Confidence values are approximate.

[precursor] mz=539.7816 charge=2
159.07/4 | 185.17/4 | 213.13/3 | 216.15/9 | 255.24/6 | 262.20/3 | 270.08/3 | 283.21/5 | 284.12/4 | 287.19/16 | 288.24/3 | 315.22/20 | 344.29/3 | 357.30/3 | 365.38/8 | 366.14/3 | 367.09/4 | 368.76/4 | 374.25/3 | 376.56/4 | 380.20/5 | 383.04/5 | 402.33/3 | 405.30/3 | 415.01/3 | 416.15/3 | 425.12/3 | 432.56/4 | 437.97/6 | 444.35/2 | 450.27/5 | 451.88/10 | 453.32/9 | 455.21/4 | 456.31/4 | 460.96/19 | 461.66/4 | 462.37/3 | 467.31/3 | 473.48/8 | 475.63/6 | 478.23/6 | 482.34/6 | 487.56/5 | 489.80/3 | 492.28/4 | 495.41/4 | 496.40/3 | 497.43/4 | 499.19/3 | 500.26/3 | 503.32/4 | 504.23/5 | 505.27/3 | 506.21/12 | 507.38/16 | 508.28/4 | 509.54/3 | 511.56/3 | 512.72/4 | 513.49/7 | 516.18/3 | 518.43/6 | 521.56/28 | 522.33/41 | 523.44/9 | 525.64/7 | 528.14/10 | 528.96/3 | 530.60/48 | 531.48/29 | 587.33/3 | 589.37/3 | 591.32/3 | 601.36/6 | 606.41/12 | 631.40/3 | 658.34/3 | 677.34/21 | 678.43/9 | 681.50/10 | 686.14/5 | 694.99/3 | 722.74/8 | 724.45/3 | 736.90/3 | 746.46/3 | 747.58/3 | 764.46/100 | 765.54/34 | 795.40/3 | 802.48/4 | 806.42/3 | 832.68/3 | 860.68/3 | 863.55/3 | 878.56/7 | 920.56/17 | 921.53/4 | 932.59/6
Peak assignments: 764.46 -> y7, 530.60 -> precursor-H2O^2, 765.54 -> y7 iso1, 677.34 -> y6, 315.22 -> b4, 460.96 -> y9^2, 920.56 -> y9, 287.19 -> a4, 606.41 -> y5, 451.88 -> y9-H2O^2, 678.43 -> y6 iso1, 216.15 -> b3, 365.38 -> y3, 932.59 -> b10, 601.36 -> b7, 478.23 -> y4, 159.07 -> b2, 921.53 -> y9 iso1, 863.55 -> y8, 746.46 -> y7-H2O, 402.33 -> b5, 589.37 -> y5-NH3
First choice: SAGVSAQLM[Oxidation]AK
P(correct): 99%
PTMs: oxidation on M9
Molecular formula: C44H79N13O16S
Theoretical neutral mass: 1077.5488 Da
Precursor error: -0.2 ppm
Cleavages seen: 8 of 10
From protein: Large ribosomal subunit protein uL2 (rplB, Q18CG3)
Organism: Clostridioides difficile
Neutral mass: 1077.549 Da
Order not shown by the fragments: S1-A2, M9-A10

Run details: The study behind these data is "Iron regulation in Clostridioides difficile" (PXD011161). Sample organism: Clostridioides difficile 050-P50-2011. Recorded for this sample: material: cells (cytoplasmic proteome); genotype: wild type; treatment: high iron; dose: 15 µM iron; time: exponential growth phase; medium: Clostridium difficile minimal medium (CDMM). The proteins underwent trypsin digestion. Fragment spectra were generated by CID and measured on LTQ Orbitrap Elite. Low-resolution MS/MS; allow 0.5 m/z on fragment masses.